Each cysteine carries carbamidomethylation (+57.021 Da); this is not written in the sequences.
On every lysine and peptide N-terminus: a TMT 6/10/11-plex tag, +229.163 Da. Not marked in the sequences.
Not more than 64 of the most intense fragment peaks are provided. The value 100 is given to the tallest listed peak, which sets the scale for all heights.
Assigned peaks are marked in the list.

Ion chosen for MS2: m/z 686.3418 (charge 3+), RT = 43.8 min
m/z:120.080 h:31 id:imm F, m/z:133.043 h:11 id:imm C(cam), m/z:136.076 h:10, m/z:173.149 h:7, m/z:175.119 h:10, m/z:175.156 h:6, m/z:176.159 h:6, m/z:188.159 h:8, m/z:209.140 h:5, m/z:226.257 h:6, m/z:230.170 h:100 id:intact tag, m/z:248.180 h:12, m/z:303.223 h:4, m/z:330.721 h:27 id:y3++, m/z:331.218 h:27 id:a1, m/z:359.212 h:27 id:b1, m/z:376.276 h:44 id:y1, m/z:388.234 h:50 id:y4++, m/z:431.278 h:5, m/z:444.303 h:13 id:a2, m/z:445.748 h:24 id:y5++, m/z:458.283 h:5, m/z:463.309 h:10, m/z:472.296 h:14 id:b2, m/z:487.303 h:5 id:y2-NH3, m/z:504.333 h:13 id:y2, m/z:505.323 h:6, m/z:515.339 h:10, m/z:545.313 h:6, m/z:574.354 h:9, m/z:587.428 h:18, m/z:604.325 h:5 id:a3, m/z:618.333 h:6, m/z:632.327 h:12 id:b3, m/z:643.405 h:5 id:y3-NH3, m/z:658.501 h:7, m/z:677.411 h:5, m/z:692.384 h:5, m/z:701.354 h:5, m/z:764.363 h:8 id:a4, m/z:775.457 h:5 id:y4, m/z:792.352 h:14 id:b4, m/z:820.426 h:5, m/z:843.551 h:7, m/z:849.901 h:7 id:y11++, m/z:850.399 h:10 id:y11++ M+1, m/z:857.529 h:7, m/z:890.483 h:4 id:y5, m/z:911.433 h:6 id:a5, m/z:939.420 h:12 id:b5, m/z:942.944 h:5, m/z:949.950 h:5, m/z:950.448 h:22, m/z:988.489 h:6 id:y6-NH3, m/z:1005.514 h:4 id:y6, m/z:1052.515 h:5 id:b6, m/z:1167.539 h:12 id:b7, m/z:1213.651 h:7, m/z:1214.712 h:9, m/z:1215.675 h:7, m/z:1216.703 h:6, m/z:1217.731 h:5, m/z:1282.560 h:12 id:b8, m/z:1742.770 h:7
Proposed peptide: ELCCFLDDDRQK (secure)
PTMs: only the fixed ones | Calculated mass: 2056.0123 Da | Intensity explained: 66% | Bond coverage: 11 of 11 | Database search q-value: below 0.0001 | Source protein: Coiled-coil domain-containing protein 85C (CCDC85C, A6NKD9) | Species: Homo sapiens | Observed mass: 2056.004 Da

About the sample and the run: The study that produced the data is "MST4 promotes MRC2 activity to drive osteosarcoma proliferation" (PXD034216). Material from Homo sapiens was analysed. Proteolytic enzyme: trypsin. Fragment spectra were generated by HCD and measured on Orbitrap Fusion.